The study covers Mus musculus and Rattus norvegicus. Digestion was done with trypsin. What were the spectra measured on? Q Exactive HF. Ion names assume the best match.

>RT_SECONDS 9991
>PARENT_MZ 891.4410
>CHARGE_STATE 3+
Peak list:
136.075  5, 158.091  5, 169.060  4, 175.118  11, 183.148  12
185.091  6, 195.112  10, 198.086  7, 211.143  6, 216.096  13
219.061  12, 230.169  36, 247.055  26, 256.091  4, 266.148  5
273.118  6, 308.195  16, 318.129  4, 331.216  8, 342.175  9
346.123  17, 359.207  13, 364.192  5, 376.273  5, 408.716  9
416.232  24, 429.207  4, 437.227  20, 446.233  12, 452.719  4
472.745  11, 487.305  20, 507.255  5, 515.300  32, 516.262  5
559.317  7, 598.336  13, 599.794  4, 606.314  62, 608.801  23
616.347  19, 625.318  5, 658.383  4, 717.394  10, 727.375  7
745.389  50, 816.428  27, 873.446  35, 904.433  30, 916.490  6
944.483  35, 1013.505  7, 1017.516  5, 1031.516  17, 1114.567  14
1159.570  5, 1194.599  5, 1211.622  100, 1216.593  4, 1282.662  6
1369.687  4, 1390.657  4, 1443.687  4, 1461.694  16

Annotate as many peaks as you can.
175.12 y1 | 446.23 y4 | 559.32 y5 | 658.38 y6 | 904.43 y8 | 452.72 y8++ | 1017.52 y9 | 1114.57 y10 | 1211.62 y11 | 606.31 y11++ | 1282.66 y12 | 1369.69 y13 | 359.21 b1 | 416.23 b2 | 515.30 b3 | 616.35 b4 | 745.39 b5 | 816.43 b6 | 873.45 b7 | 944.48 b8 | 1031.52 b9 | 1159.57 b10 | 1216.59 b11 | 1390.66 b13 | 1461.69 b14 | 158.09 y1-NH3 | 342.18 y3-NH3 | 429.21 y4-NH3 | 1194.60 y11-NH3 | 598.34 b4-H2O | 727.38 b5-H2O | 1013.51 b9-H2O | 1443.69 b14-H2O | 331.22 a1 | 487.31 a3 | 717.39 a5 | 916.49 a8 | 183.15 int PL-CO | 185.09 int SP | 195.11 int PP | 198.09 int SQ-H2O | 211.14 int PL | 216.10 int SQ | 219.06 int PC(+45.99)-CO | 247.06 int PC(+45.99) | 266.15 int APP | 273.12 int SQG | 308.20 int PPL | 346.12 int PC(+45.99)V | 230.17 intact tag

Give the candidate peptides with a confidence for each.
(+229.16)-EGVTEAGASQGSSAPPLPC(+45.99)VLSPSR, secure, 99%

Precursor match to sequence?
Calculated m/z: 891.4456; error: -5.1 ppm.

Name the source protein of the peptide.
Arfaptin-1 (Arfip1, Q9JHU5, Rattus norvegicus), residues 58 to 82.

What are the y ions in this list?
y1, y4, y5, y6, y8, y9, y10, y11, y12 and y13.